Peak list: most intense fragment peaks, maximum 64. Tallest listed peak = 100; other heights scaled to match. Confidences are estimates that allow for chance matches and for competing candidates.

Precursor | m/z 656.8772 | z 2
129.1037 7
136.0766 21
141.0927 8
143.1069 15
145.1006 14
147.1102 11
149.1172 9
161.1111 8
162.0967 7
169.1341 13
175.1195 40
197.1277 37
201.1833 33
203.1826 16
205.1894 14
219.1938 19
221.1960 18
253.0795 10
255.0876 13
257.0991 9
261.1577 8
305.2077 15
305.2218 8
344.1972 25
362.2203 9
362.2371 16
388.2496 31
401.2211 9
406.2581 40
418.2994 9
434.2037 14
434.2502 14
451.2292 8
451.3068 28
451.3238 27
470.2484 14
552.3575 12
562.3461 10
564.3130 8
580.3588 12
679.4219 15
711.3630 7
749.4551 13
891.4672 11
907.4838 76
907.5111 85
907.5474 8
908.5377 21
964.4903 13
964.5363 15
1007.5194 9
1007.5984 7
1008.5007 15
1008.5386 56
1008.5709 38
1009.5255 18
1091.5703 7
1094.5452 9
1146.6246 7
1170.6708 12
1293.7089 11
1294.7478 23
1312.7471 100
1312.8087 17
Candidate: (itraq8)-TPVFIFER (confidence 0.98)
Precursor error: -7.3 ppm
Matched intensity: 17%
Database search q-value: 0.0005
From protein: UBR-type domain-containing protein (UBR4, A0ABI7ZK53)
Position in protein: 4436-4443
Observed mass: 1311.740 Da
Order taken from the database: P2-F4, F6-E7
Marked peaks:
- y1, 175.1195
- b1, 406.2581
- y3-NH3, 434.2037
- y3, 451.2292
- y4, 564.3130
- b4, 749.4551
- y7, 907.5111

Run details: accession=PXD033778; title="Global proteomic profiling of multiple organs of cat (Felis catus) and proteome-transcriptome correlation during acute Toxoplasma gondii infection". The sample was taken from Felis catus. Experimental condition: time: 7 days post-infection. Enzymatic digestion was performed using trypsin. MS/MS acquired on TripleTOF 5600.